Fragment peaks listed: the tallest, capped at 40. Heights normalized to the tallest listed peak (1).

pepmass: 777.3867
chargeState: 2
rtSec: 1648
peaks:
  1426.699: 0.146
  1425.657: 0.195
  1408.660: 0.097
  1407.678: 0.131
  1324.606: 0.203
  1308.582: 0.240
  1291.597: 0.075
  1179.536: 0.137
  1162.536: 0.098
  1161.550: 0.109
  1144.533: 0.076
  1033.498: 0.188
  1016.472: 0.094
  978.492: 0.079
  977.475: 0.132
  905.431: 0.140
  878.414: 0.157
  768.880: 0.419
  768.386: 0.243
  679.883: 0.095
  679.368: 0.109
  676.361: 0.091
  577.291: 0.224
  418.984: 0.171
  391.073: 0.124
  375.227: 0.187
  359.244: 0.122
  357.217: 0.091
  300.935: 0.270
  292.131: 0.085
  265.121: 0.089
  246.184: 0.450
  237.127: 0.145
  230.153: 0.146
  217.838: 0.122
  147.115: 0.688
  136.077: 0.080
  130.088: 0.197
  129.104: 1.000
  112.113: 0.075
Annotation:
y1-H2O 129.104
y1 147.115
y2 246.184
precursor-NH3^2+ 768.880
precursor-H2O^2+ 768.386
b11 1308.582
y5 577.291
y11 1324.606
y1-NH3 130.088
y12 1425.657
y9 1033.498
y3 375.227
b7 878.414
b2 230.153
TY-CO internal 237.127
y8 905.431
b10 1179.536
b8 977.475
b12 1407.678
y10 1161.550
b10-NH3 1162.536
y12-NH3 1408.660
y9-NH3 1016.472
y3-H2O 357.217
y6 676.361
TY internal 265.121
YQ internal 292.131
Y immonium 136.077
y10-NH3 1144.533
First choice: KTYQQNDVSDEVK
P(correct): 0.99
Chemical formula: C65H104N18O26
Calculated mass: 1552.7369 Da
Precursor error: +14.1 ppm
Matched intensity: 82%
Backbone bonds with an ion: 10 of 12
Measured neutral mass: 1552.759 Da

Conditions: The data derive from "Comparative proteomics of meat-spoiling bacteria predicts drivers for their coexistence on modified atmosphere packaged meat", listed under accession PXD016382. Conditions of this sample: material: bacterial cells; medium: meat simulation medium; time: exponential growth phase. The digesting enzyme was trypsin. Acquired on Q Exactive HF-X with HCD.